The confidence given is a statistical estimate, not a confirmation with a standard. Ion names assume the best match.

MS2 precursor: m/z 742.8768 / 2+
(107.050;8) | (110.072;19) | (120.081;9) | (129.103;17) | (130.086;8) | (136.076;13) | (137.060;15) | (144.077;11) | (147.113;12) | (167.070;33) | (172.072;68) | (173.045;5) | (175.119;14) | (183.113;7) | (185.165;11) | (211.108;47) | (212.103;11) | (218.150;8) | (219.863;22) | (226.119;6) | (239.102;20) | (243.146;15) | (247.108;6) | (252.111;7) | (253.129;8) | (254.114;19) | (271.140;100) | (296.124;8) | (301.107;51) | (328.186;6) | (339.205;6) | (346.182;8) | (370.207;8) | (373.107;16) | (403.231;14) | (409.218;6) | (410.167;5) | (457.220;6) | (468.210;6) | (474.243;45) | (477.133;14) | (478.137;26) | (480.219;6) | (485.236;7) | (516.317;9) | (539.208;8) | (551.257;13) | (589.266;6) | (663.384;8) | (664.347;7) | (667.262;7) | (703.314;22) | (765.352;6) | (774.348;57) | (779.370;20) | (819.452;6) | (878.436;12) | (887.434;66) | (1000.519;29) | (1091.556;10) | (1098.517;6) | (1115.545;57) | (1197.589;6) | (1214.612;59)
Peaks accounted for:
271.140 b3
172.072 b2
887.434 y8
1214.612 y11
1115.545 y10
774.348 y7
474.243 y4
1000.519 y9
703.314 y6
254.114 b3-NH3
243.146 a3
175.119 y1
144.077 a2
253.129 b3-H2O
370.207 b4
346.182 y3
485.236 b5
589.266 y5
1197.589 y11-NH3
1098.517 y10-NH3
457.220 y4-NH3
468.210 b5-NH3
328.186 internal VDI
Possible peptides:
- NGVVDIIANDQGNR | 99%
Mods: none; Monoisotopic mass: 1483.7379 Da; Share of listed intensity explained: 54%; Backbone bonds with an ion: 11 of 13; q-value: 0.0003; Protein match: Heat shock 70 kDa protein (PF3D7_0831700, K7NTP5); Protein positions: 52-65; Residues whose order the peaks leave open: N1-G2, G12-N13

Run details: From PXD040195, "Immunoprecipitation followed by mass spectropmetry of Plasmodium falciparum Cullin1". The sample analysed here came from Plasmodium falciparum 3D7. Sample conditions: material: parasite lysate (asexual erythrocytic stages); genotype: GFP-expressing control; treatment: GFP-Trap immunoprecipitation; time: asynchronous culture; medium: RPMI 1640-albumax with human erythrocytes; extract: GFP-Trap eluate, in-gel tryptic digest. The digesting enzyme was trypsin. Acquisition: HCD on Q Exactive HF.